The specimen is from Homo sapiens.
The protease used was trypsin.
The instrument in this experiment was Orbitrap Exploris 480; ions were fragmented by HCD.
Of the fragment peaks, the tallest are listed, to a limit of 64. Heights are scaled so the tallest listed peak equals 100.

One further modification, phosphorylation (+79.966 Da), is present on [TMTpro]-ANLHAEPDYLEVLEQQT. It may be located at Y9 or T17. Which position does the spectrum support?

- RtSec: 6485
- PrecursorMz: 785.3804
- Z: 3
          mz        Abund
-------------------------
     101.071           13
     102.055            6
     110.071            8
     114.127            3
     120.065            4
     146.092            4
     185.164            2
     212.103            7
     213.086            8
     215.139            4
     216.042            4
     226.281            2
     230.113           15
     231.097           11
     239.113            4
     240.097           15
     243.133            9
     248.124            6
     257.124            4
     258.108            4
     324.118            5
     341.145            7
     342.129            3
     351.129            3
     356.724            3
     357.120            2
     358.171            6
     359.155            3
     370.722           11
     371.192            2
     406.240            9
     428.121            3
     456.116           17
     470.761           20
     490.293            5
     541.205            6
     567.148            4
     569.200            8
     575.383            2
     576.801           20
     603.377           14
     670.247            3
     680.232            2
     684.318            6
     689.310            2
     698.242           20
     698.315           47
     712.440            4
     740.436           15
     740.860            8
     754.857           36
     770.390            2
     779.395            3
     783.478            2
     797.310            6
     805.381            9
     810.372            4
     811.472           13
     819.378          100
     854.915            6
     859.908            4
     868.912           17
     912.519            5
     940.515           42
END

Position of the modification: Y9. Written out: [TMTpro]-ANLHAEPDY[Phospho]LEVLEQQT. b9++ at 698.315, b10++ at 754.857 and b11++ at 819.378 can be matched with the modification on Y9, but not with it on T17.

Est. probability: 0.99
Peak annotations:
- 120.065: y1
- 248.124: y2
- 490.293: b2
- 603.377: b3
- 740.436: b4
- 370.722: b4++
- 811.472: b5
- 406.240: b5++
- 940.515: b6
- 470.761: b6++
- 576.801: b8++
- 698.315: b9++
- 754.857: b10++
- 819.378: b11++
- 868.912: b12++
- 102.055: y1-H2O
- 230.113: y2-H2O
- 231.097: y2-NH3
- 358.171: y3-H2O
- 359.155: y3-NH3
- 689.310: b9-H2O++
- 810.372: b11-H2O++
- 859.908: b12-H2O++
- 575.383: a3
- 712.440: a4
- 783.478: a5
- 912.519: a6
- 213.086: internal-PD
- 215.139: internal-LE-CO
- 240.097: internal-EQ-H2O
- 243.133: internal-LE
- 257.124: internal-QQ
- 258.108: internal-EQ
- 324.118: internal-EPD-H2O
- 342.129: internal-EPD
- 357.120: internal-Y[Phospho]L
- 371.192: internal-LEQ
- 456.116: internal-PDY[Phospho]
- 569.200: internal-PDY[Phospho]L
- 698.242: internal-PDY[Phospho]LE
- 797.310: internal-PDY[Phospho]LEV
- 101.071: immonium Q
- 110.071: immonium H
- 216.042: immonium Y(ph)